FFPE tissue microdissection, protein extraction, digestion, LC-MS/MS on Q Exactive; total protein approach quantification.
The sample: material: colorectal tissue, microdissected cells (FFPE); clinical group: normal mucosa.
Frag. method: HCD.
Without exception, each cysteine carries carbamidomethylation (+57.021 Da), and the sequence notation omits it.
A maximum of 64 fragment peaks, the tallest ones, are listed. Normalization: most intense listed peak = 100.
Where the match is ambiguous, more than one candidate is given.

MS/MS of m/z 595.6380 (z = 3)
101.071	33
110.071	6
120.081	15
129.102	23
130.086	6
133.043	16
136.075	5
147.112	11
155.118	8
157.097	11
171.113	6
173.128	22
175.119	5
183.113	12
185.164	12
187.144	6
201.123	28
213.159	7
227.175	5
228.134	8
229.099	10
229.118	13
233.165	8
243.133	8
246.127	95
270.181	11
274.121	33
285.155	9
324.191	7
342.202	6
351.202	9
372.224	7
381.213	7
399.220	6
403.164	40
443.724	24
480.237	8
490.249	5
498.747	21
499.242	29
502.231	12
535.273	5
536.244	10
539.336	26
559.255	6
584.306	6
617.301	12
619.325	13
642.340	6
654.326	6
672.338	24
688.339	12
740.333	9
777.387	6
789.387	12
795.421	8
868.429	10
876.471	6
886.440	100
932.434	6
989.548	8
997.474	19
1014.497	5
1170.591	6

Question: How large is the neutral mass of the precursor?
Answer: By the relation M = (m/z − 1.00728) × 3, M is 1783.892 Da.

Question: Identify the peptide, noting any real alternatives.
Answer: CLEVLGVQPTAHEGFK (secure)

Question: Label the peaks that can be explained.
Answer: 147.112 = y1 | 351.202 = y3 | 617.301 = y5 | 688.339 = y6 | 789.387 = y7 | 886.440 = y8 | 443.724 = y8 2+ | 1014.497 = y9 | 1170.591 = y11 | 642.340 = y12 2+ | 274.121 = b2 | 403.164 = b3 | 502.231 = b4 | 672.338 = b6 | 129.102 = y1-H2O | 130.086 = y1-NH3 | 868.429 = y8-H2O | 997.474 = y9-NH3 | 498.747 = y9-H2O 2+ | 499.242 = y9-NH3 2+ | 654.326 = b6-H2O | 133.043 = a1 | 246.127 = a2 | 157.097 = internal GV | 171.113 = internal LG | 185.164 = internal VL-CO | 201.123 = internal EV-CO | 213.159 = internal VL | 228.134 = internal VQ | 229.118 = internal EV | 243.133 = internal LE | 270.181 = internal VLG | 285.155 = internal GVQ | 324.191 = internal LEV-H2O | 342.202 = internal LEV | 399.220 = internal EVLG | 536.244 = internal PTAHE | 101.071 = imm(Q) | 110.071 = imm(H) | 120.081 = imm(F)